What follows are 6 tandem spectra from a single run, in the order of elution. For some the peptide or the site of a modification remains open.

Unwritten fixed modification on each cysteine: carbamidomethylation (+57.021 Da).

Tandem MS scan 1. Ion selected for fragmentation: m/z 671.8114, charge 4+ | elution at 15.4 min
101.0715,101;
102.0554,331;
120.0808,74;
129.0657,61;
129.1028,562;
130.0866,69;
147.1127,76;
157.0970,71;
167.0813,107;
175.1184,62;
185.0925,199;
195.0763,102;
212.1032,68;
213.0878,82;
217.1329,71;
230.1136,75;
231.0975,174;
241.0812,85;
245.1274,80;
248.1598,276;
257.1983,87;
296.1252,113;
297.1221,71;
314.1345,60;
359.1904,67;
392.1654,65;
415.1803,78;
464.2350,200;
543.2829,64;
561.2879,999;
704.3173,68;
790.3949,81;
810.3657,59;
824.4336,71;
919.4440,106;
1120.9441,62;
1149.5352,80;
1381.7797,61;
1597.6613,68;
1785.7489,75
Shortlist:
* KKPFM[Oxidation]LDEEGDTQTEETQPSETK - 0.90
PTMs: oxidation on M5
Elemental formula: C112H178N28O46S
Calculated monoisotopic mass: 2683.2171 Da
Cleavages seen: 9 of 22
Explained peaks: 101.0715 Imm-Q, 102.0554 Imm-E, 120.0808 Imm-F, 129.1028 b(2)++, 130.0866 y(1)-NH3, 147.1127 y(1), 157.0970 PS-CO internal, 167.0813 PS-H2O internal, 185.0925 PS internal, 212.1032 TQ-H2O internal, 213.0878 TE-H2O internal, 217.1329 PF-CO internal, 230.1136 TQ internal, 231.0975 TE internal, 245.1274 PF internal, 248.1598 y(2), 257.1983 b(2), 296.1252 PSE-H2O internal, 314.1345 PSE internal, 359.1904 y(3)-H2O, 392.1654 PFM[Oxidation] internal, 415.1803 PSET internal, 464.2350 y(4), 543.2829 y(5)-H2O, 561.2879 y(5), 704.3173 b(12)++, 790.3949 y(7), 810.3657 b(14)-NH3++, 919.4440 y(8), 1149.5352 y(10)

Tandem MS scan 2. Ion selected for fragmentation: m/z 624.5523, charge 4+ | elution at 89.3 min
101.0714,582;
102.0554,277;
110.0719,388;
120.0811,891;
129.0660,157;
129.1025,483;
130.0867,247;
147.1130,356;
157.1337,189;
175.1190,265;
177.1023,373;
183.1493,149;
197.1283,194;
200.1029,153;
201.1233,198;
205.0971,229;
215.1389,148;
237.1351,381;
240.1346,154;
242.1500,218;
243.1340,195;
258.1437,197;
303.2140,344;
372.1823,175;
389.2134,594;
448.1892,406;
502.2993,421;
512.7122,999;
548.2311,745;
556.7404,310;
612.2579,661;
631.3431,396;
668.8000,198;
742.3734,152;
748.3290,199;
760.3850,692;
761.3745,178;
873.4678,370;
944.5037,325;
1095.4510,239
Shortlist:
* VHSHSAEM[Oxidation]EAQLSQALEELGGQK - 0.99
PTMs: oxidation on M8
Elemental formula: C103H167N31O39S
Calculated monoisotopic mass: 2494.1758 Da
Cleavages seen: 14 of 22
Explained peaks: 101.0714 Imm-Q, 102.0554 Imm-E, 110.0719 Imm-H, 129.1025 y(1)-H2O, 130.0867 y(1)-NH3, 147.1130 y(1), 200.1029 AQ internal, 201.1233 LS internal, 215.1389 LE-CO internal, 237.1351 b(2), 242.1500 QL internal, 243.1340 LE internal, 258.1437 y(2)-NH3, 372.1823 y(4)-NH3, 389.2134 y(4), 448.1892 b(8)++, 502.2993 y(5), 512.7122 b(9)++, 548.2311 b(10)++, 612.2579 b(11)++, 631.3431 y(6), 668.8000 b(12)++, 742.3734 y(7)-H2O, 748.3290 b(7), 760.3850 y(7), 873.4678 y(8), 944.5037 y(9), 1095.4510 b(10)

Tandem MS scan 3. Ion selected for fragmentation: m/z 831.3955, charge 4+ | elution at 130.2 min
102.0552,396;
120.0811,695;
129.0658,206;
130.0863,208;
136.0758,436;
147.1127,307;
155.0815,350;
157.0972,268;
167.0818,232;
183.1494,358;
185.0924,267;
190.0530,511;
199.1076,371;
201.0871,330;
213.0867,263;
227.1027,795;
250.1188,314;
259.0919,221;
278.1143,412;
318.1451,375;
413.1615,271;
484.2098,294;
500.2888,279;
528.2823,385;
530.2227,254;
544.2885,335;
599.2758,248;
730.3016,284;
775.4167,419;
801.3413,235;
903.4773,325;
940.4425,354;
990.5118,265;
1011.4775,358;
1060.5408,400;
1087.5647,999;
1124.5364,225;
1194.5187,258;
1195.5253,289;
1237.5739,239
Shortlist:
* PLPGYPDAEAPEPSSAGAQAAEEPSGAGSEELIK - 0.90
PTMs: none
Elemental formula: C143H220N36O55
Calculated monoisotopic mass: 3321.5525 Da
Cleavages seen: 9 of 33
Explained peaks: 102.0552 Imm-E, 130.0863 y(1)-NH3, 136.0758 Imm-Y, 147.1127 y(1), 183.1494 a(2), 318.1451 PGY internal, 500.2888 a(5), 528.2823 b(5), 530.2227 PGYPD internal, 544.2885 y(11)++, 775.4167 y(7), 903.4773 y(9), 940.4425 b(9), 990.5118 y(10), 1011.4775 b(10), 1087.5647 y(11), 1237.5739 b(12)

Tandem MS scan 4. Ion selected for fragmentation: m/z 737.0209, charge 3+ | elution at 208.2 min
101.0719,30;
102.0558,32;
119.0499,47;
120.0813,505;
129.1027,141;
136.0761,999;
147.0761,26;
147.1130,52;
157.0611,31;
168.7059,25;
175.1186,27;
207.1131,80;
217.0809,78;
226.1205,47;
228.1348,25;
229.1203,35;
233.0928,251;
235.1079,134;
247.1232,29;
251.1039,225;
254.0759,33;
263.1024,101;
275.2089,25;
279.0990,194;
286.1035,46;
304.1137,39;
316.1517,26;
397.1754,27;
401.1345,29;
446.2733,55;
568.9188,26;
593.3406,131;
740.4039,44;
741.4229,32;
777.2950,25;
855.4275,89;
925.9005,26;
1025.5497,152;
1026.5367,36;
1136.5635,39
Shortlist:
* YDFDSSEVLQGLDFFGNKK - 0.90
PTMs: none
Elemental formula: C101H145N23O33
Calculated monoisotopic mass: 2208.0375 Da
Cleavages seen: 8 of 18
Explained peaks: 101.0719 Imm-Q, 102.0558 Imm-E, 120.0813 Imm-F, 129.1027 y(1)-H2O, 136.0761 Imm-Y, 147.1130 y(1), 217.0809 SE internal, 229.1203 EV internal, 235.1079 DF-CO internal, 251.1039 a(2), 263.1024 DF internal, 275.2089 y(2), 279.0990 b(2), 286.1035 SSE-H2O internal, 304.1137 SSE internal, 316.1517 SEV internal, 446.2733 y(4), 593.3406 y(5), 740.4039 y(6), 855.4275 y(7), 1025.5497 y(9), 1136.5635 y(10)-NH3

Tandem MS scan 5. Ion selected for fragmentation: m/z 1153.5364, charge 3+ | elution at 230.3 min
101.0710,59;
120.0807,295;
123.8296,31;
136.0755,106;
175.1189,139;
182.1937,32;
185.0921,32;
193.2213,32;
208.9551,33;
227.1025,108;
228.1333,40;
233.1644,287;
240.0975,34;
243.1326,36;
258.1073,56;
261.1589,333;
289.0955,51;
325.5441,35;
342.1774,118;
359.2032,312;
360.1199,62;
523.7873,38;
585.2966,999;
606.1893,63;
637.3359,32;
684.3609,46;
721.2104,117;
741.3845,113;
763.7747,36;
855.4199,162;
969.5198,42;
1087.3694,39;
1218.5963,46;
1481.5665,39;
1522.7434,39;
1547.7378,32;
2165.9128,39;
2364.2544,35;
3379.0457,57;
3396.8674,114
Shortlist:
* FLVPDMM[Oxidation]DDICQEQFLELSYLNGVPEPSR - 0.45
* FLVPDM[Oxidation]MDDICQEQFLELSYLNGVPEPSR - 0.45
Explained peaks (best match): 101.0710 Imm-Q, 120.0807 Imm-F, 136.0755 Imm-Y, 175.1189 y(1), 185.0921 PS internal, 227.1025 PE internal, 228.1333 LN internal, 233.1644 a(2), 240.0975 QE-H2O internal, 243.1326 LE internal, 258.1073 QE internal, 261.1589 b(2), 289.0955 CQ internal, 342.1774 y(3)-NH3, 359.2032 y(3), 585.2966 y(5), 606.1893 PDMM[Oxidation]D internal, 684.3609 y(6), 721.2104 PDMM[Oxidation]DD internal, 741.3845 y(7), 855.4199 y(8), 1218.5963 y(11)

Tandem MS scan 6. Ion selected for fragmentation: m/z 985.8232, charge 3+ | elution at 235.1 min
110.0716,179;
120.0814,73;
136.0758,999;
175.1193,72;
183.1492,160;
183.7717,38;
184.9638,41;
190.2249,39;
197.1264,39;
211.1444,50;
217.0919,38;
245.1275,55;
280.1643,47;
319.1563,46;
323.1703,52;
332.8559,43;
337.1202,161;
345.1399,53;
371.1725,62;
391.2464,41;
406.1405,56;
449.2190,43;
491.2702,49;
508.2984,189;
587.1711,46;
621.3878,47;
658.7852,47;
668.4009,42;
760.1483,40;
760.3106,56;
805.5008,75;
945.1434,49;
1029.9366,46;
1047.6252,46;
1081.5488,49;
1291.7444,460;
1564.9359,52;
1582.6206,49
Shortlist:
* [Acetyl]-MYSPICLTQDEFHPFIEALLPHVR - 0.45
* [Acetyl]-MYSPLCLTQDEFHPFIEALLPHVR - 0.45
Explained peaks (best match): 110.0716 Imm-H, 120.0814 Imm-F, 136.0758 Imm-Y, 175.1193 y(1), 183.1492 PI-CO internal, 211.1444 PI internal, 245.1275 PF internal, 337.1202 b(2), 345.1399 TQD internal, 371.1725 PIC internal, 406.1405 b(3)-H2O, 491.2702 y(4)-NH3, 508.2984 y(4), 621.3878 y(5), 805.5008 y(7), 1047.6252 y(9), 1291.7444 y(11)

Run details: Species of origin: Homo sapiens. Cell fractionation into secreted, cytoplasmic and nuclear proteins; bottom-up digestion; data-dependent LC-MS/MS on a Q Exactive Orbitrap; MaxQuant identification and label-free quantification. Conditions of this sample: strain: primary human umbilical vein endothelial cells (HUVEC); material: cells; extract: nuclear protein fraction; treatment: untreated control; method: Q Exactive, data-dependent label-free. The digest was prepared with trypsin. Precursors were fragmented using HCD.